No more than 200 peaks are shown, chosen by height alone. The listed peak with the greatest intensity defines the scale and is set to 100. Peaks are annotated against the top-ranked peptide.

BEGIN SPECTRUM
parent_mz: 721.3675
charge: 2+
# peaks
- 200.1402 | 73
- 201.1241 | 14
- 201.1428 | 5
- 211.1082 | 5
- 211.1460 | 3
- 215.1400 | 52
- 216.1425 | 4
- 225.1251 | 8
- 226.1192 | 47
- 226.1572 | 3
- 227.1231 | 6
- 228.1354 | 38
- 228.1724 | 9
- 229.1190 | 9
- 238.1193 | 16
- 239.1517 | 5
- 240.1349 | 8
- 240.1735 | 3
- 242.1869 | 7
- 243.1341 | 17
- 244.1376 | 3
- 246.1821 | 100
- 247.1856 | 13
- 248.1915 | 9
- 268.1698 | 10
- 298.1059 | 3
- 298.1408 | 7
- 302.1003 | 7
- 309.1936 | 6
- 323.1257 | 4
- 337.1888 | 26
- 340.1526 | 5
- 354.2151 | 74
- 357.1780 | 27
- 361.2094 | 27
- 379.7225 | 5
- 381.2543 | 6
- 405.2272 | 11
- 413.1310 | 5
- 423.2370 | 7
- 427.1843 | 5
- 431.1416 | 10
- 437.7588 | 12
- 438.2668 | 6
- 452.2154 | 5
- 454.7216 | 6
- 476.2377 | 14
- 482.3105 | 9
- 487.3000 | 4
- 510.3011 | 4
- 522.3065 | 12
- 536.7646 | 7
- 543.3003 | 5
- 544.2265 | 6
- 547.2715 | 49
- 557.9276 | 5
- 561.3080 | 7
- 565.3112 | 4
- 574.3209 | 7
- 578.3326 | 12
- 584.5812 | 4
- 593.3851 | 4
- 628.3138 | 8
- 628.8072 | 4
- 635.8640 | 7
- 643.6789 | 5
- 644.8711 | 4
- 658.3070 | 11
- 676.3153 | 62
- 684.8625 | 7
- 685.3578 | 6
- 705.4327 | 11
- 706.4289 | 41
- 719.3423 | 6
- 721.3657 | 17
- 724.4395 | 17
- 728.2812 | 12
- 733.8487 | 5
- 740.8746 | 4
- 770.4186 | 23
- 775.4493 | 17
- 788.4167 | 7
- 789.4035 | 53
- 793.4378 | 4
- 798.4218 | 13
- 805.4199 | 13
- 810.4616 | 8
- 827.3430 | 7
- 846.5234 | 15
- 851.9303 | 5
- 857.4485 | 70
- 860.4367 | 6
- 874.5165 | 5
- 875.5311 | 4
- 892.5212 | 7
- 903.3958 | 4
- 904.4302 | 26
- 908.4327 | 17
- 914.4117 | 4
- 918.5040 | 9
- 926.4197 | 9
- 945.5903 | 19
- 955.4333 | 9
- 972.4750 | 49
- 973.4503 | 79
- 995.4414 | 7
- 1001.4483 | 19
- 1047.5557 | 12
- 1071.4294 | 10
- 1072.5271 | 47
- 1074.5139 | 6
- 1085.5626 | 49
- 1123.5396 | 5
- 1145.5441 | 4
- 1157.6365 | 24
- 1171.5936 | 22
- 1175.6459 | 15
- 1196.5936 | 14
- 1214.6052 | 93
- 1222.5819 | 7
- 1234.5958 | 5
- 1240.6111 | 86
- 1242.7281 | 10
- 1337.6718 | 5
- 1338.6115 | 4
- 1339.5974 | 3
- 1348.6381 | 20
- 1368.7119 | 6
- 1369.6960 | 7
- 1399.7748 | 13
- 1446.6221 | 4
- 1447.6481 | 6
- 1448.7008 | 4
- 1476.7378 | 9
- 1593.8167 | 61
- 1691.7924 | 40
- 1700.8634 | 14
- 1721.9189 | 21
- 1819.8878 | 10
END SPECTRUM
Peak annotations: y2+ +SR[Label:13C(6)] = 268.1698, y3+ +I = 381.2543, y4+ +E = 510.3011, y6+ +PY = 770.4186, y7+ +S = 857.4485, y8+ +D = 972.4750, y9+ +I = 1085.5626, y10+ +E = 1214.6052, b2+ +NI = 228.1354, b3+ +E = 357.1780, y10-H2O+ = 1196.5936, b2-NH3+ = 211.1082, b3-NH3+ = 340.1526, a2+ = 200.1402, precursor++ = 721.3657, a2+ iso1 = 201.1428
Proposed sequence: NIEIDSPYEISR[Label:13C(6)]
Estimated confidence: 99%
Monoisotopic mass: 1440.7192 Da | Precursor mass error: +0.9 ppm | Share of listed intensity explained: 22% | Cleavages seen: 8 of 11 | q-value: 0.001 | Protein match: Dolichyl-diphosphooligosaccharide--protein glycosyltransferase subunit 1 (RPN1, P04843) | Precursor neutral mass: 1440.720 Da

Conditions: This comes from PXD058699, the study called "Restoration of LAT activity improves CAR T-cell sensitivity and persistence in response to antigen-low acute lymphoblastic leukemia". Sample: Homo sapiens. The peptides come from proteins digested with trypsin. Note that the instrument was Q Exactive HF-X. Multiply charged fragments may be listed at their singly charged m/z, since the data were charge-deconvoluted.